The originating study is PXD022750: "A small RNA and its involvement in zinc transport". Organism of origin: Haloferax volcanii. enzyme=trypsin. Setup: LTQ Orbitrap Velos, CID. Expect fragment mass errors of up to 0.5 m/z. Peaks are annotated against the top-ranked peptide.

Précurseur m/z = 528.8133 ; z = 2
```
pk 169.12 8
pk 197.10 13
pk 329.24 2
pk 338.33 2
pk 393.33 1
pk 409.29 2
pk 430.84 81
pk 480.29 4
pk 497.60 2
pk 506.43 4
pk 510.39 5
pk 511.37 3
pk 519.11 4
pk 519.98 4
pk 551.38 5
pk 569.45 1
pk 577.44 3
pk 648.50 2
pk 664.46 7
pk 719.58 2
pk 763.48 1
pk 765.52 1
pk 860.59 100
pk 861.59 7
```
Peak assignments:
169.12: a2
197.10: b2
338.33: y2
393.33: b4
409.29: y3
430.84: y8++
480.29: y4
506.43: b5
519.98: precursor-H2O++
551.38: y5
577.44: b6
648.50: b7
664.46: y6
719.58: b8
860.59: y8
861.59: y8 M+1
Shortlist:
- PVPVIAAAYR [very strong]
Mods: none; Theoretical neutral mass: 1055.6128 Da; Precursor mass error: -0.7 ppm; Cleavages seen: 6 of 9; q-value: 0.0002; Protein: acetyl-CoA C-acyltransferase (JK351_12585, A0A8T5CQA1); Residues: 2-11; Organism: Haloferax volcanii; Residues the ladder does not order: P1-V2, P3-V4, Y9-R10